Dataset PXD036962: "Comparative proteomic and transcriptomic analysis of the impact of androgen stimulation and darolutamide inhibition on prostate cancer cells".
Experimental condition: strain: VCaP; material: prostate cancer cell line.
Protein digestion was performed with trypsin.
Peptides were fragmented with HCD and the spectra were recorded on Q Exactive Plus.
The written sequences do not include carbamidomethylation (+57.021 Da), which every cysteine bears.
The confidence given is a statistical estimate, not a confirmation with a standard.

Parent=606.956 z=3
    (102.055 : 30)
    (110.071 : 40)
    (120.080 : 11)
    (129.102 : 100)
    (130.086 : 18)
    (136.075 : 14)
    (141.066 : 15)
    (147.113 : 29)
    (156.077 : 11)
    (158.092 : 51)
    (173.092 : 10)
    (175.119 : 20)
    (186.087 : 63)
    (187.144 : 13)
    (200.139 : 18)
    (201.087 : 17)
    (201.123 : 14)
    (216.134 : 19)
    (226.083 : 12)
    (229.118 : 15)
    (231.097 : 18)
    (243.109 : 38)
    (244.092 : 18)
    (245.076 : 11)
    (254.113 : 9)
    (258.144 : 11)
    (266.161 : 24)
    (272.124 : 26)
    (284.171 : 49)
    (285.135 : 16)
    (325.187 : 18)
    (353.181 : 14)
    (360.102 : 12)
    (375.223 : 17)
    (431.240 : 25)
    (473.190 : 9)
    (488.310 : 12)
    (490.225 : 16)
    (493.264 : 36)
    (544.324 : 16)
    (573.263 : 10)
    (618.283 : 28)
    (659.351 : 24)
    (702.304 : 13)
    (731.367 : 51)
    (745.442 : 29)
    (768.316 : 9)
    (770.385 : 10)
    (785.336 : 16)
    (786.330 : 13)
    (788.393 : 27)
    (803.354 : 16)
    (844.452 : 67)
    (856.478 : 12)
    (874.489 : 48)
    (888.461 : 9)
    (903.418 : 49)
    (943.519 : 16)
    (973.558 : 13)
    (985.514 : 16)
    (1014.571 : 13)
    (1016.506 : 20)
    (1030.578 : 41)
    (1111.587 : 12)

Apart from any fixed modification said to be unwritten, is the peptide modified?
Modifications to report: none.

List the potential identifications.
SKDQNETLDEDLFHK
Conf.: 99%

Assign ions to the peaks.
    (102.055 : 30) immonium E
    (110.071 : 40) immonium H
    (120.080 : 11) immonium F
    (129.102 : 100) y1-18
    (130.086 : 18) y1-17
    (136.075 : 14) n/a
    (141.066 : 15) n/a
    (147.113 : 29) y1
    (156.077 : 11) n/a
    (158.092 : 51) n/a
    (173.092 : 10) n/a
    (175.119 : 20) n/a
    (186.087 : 63) n/a
    (187.144 : 13) n/a
    (200.139 : 18) n/a
    (201.087 : 17) n/a
    (201.123 : 14) n/a
    (216.134 : 19) b2
    (226.083 : 12) n/a
    (229.118 : 15) n/a
    (231.097 : 18) n/a
    (243.109 : 38) n/a
    (244.092 : 18) n/a
    (245.076 : 11) n/a
    (254.113 : 9) n/a
    (258.144 : 11) n/a
    (266.161 : 24) y2-18
    (272.124 : 26) n/a
    (284.171 : 49) y2
    (285.135 : 16) n/a
    (325.187 : 18) n/a
    (353.181 : 14) n/a
    (360.102 : 12) internal DED
    (375.223 : 17) n/a
    (431.240 : 25) y3
    (473.190 : 9) internal LDED
    (488.310 : 12) n/a
    (490.225 : 16) n/a
    (493.264 : 36) n/a
    (544.324 : 16) y4
    (573.263 : 10) b5
    (618.283 : 28) n/a
    (659.351 : 24) y5
    (702.304 : 13) b6
    (731.367 : 51) n/a
    (745.442 : 29) n/a
    (768.316 : 9) n/a
    (770.385 : 10) y6-18
    (785.336 : 16) b7-18
    (786.330 : 13) b7-17
    (788.393 : 27) y6
    (803.354 : 16) b7
    (844.452 : 67) n/a
    (856.478 : 12) n/a
    (874.489 : 48) n/a
    (888.461 : 9) n/a
    (903.418 : 49) y7
    (943.519 : 16) n/a
    (973.558 : 13) n/a
    (985.514 : 16) n/a
    (1014.571 : 13) n/a
    (1016.506 : 20) y8
    (1030.578 : 41) n/a
    (1111.587 : 12) n/a

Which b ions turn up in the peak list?
b2, b5, b6 and b7.

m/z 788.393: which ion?
The peak at m/z 788.393 comes from y6, that is, the last 6 residues (EDLFHK), charge 1+.